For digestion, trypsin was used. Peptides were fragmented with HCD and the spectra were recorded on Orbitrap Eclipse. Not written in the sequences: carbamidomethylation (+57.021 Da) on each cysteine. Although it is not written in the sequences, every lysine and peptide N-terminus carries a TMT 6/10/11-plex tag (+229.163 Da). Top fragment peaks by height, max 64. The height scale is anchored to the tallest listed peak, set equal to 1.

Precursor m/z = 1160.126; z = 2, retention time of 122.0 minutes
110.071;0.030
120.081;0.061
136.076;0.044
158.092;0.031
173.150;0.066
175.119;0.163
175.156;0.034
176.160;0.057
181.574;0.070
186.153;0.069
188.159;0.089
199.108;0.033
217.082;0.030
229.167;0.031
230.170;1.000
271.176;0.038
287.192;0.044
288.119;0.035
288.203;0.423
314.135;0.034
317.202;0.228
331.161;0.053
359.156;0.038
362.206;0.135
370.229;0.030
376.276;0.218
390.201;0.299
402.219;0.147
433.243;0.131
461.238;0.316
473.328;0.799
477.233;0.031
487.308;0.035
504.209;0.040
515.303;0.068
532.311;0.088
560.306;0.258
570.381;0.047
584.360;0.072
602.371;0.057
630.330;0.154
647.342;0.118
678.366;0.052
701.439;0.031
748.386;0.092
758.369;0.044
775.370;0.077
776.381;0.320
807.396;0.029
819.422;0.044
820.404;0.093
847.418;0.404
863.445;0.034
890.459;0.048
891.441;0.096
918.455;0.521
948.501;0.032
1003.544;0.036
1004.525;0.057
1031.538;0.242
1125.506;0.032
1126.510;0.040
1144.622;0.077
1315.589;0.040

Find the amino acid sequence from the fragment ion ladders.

In neutral form, the 2+ precursor at m/z 1160.126 has a mass of 2318.237 Da.

y series, read from the C-terminus, starting from water plus a proton (19.018):
y1 376.276: +357.258 = K(+229.16)
y2 473.328: +97.052 = P
y3 602.371: +129.043 = E
y4 701.439: +99.068 = V
y6 948.501: +247.062 = tentatively C(+57.02) + S, order unknown
Last y -> MH+ (whole peptide): 1370.74 = a gap of unknown composition

Reading the b ions from the N-terminus, with a proton (1.007) as the start:
b1 390.201: +389.194 = C(+57.02) with the terminal +229.16
b2 461.238: +71.037 = A
b3 560.306: +99.068 = V
b4 647.342: +87.036 = S
b5 776.381: +129.039 = E
b6 847.418: +71.037 = A
b7 918.455: +71.037 = A
b8 1031.538: +113.083 = L/I
b9 1144.622: +113.084 = L/I

Across the two ladders, b 1144.622 to the complement of y 948.501: 227.13 = tentatively A + R, or L/I + N, or Q + V, order unknown

From these steps alone: CAVSEAALL{227.13}{247.062}VEPK. L stands for leucine or isoleucine, which have the same mass.

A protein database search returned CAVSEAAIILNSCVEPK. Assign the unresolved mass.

LN accounts for the 227.13 gap (calc. 227.127).
SC(+57.02) accounts for the 247.062 gap (calc. 247.063).
The peptide's calculated mass is 2318.238 Da.

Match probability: 0.99
Fragment matches: int SE 217.08 | tag ion 230.17 | int SEA 288.12 | int SEAA 359.16 | a1 362.21 | y1 376.28 | b1 390.20 | a2 433.24 | b2 461.24 | y2 473.33 | a3 532.31 | b3 560.31 | y3-H2O 584.36 | y3 602.37 | b4 647.34 | y4 701.44 | a5 748.39 | b5-H2O 758.37 | b5 776.38 | a6 819.42 | b6 847.42 | a7 890.46 | b7 918.46 | y6 948.50 | a8 1003.54 | b8 1031.54 | b9 1144.62